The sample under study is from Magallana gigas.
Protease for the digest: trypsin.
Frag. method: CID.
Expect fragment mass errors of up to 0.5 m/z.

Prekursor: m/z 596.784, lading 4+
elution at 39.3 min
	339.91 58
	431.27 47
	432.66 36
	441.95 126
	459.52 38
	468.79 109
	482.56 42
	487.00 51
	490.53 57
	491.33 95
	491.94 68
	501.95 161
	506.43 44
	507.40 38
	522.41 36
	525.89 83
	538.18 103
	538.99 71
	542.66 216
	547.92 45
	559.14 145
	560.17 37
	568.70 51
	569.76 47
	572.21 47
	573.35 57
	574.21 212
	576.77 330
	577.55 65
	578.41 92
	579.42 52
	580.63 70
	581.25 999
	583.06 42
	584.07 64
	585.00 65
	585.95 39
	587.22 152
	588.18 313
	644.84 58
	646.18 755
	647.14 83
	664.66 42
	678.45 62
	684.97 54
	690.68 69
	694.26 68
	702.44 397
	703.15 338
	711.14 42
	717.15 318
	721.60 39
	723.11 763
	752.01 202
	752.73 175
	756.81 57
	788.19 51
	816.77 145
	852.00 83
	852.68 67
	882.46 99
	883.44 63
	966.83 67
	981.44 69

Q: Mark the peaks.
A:
723.11: y18³⁺
646.18: y10²⁺
702.44: y11²⁺
703.15: b13²⁺
752.01: y12²⁺
501.95: y12³⁺
816.77: y13²⁺
441.95: b8²⁺
468.79: y11³⁺
882.46: b8
491.33: b9²⁺
852.00: y14²⁺
981.44: b9
883.44: b8 M+1
678.45: y5
547.92: b10²⁺
522.41: y4

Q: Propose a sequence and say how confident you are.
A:
1. M(+15.99)APHTQAEVLSSHWDRPYSR, 99%

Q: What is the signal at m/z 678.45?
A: The peak at m/z 678.45 belongs to y5, i.e. the last 5 residues (RPYSR), charge 1+.

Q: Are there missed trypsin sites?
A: Zero missed sites.

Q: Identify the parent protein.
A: glycine dehydrogenase (aminomethyl-transferring) (CGI_10021361, K1RG52), residues 1161 to 1180 (not unique: other genes encoding it, 1).

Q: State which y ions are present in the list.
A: y4, y5, y10, y11, y12, y13, y14 and y18.